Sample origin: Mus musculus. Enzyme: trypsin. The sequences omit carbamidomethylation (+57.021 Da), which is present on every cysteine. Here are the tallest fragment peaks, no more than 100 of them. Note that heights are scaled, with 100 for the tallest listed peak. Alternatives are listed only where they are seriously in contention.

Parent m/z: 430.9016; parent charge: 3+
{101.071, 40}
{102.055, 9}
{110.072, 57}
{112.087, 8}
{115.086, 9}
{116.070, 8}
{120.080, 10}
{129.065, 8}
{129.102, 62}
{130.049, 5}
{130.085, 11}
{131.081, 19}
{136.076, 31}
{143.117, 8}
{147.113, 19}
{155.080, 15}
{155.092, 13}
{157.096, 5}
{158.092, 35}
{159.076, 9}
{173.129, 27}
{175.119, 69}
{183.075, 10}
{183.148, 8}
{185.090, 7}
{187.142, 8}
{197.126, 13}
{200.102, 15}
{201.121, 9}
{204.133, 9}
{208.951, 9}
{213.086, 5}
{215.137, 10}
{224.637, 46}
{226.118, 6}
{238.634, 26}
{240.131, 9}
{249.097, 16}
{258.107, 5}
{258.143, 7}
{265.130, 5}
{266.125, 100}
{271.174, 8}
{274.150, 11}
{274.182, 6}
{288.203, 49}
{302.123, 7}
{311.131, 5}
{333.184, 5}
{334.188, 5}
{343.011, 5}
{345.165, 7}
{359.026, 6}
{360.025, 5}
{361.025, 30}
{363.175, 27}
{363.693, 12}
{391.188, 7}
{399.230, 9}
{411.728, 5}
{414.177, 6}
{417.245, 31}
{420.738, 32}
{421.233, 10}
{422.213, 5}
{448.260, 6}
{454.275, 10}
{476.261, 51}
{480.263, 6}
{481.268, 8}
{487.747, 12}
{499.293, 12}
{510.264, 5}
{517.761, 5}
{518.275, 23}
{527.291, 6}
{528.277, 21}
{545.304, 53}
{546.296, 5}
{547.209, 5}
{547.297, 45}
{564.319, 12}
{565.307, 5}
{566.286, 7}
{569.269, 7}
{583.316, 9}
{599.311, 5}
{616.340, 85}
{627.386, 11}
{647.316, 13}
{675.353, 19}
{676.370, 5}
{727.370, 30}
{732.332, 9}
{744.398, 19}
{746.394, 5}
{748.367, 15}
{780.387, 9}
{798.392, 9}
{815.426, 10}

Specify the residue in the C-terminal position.
It is arginine (R).

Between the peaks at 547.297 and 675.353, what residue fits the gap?
Observed 128.056, residue mass 128.059, matched to glutamine (Q).

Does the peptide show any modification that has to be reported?
No, none to report.

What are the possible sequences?
HQPLAQAQELR, probability 0.99

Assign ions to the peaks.
101.071 [imm(Q)], 102.055 [imm(E)], 110.072 [imm(H)], 112.087 [imm(R-NH3)], 158.092 [y1-NH3+], 175.119 [y1+], 200.102 [int AQ], 226.118 [int QP], 238.634 [b4++], 249.097 [b2-NH3+], 258.107 [int QE], 266.125 [b2+], 271.174 [y2-NH3+], 274.150 [b5++], 288.203 [y2+], 345.165 [b3-H2O+], 363.175 [b3+], 363.693 [y6-H2O++], 399.230 [y3-H2O+], 417.245 [y3+], 476.261 [b4+], 527.291 [y4-H2O+], 528.277 [y4-NH3+], 545.304 [y4+], 547.297 [b5+], 599.311 [y5-NH3+], 616.340 [y5+], 675.353 [b6+], 727.370 [y6-NH3+], 744.398 [y6+], 746.394 [b7+]

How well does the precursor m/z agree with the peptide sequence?
The mass error is -0.8 ppm, as the calculated m/z is 430.9020.

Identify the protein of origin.
Reduced folate transporter (Slc19a1, P41438), residues 456 to 466.